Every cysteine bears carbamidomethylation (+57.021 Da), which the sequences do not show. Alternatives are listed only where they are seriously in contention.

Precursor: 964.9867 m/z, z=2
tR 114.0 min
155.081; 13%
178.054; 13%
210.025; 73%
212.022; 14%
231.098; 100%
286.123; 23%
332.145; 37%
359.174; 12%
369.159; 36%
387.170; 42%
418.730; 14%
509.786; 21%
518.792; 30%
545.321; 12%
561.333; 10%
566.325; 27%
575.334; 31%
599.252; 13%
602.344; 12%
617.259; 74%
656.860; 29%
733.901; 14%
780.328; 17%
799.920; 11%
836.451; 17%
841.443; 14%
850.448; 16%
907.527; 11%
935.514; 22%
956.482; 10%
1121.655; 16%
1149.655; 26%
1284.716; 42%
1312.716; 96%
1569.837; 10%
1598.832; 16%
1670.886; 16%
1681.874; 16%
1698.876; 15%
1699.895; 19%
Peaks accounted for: 155.081: internal GP, 231.098: y2, 286.123: internal PGM, 332.145: y3, 387.170: internal PGMT, 509.786: b10-H2O(2+), 518.792: b10(2+), 545.321: b5, 566.325: b11-H2O(2+), 575.334: b11(2+), 599.252: y6-H2O, 602.344: b6, 617.259: y6, 656.860: b12(2+), 733.901: b14(2+), 780.328: y7, 836.451: b8, 907.527: a9, 935.514: b9, 956.482: parent-NH3(2+), 1121.655: a11, 1149.655: b11, 1284.716: a12, 1312.716: b12, 1670.886: a16, 1681.874: b16-NH3, 1698.876: b16
Potential peptides: {"AGRFLGPHVTLYPGMTPD": "high, 99%"}
PTMs: none
Calculated mass: 1927.9615 Da
Precursor error: -1.4 ppm
Intensity explained: 75%
Bond coverage: 10 of 17
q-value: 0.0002
Observed mass: 1927.959 Da

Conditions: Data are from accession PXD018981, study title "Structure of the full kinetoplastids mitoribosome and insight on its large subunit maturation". The study covers Leishmania tarentolae and Trypanosoma cruzi cruzi. Proteins were cut into peptides with trypsin. The mass spectrometer was Q Exactive.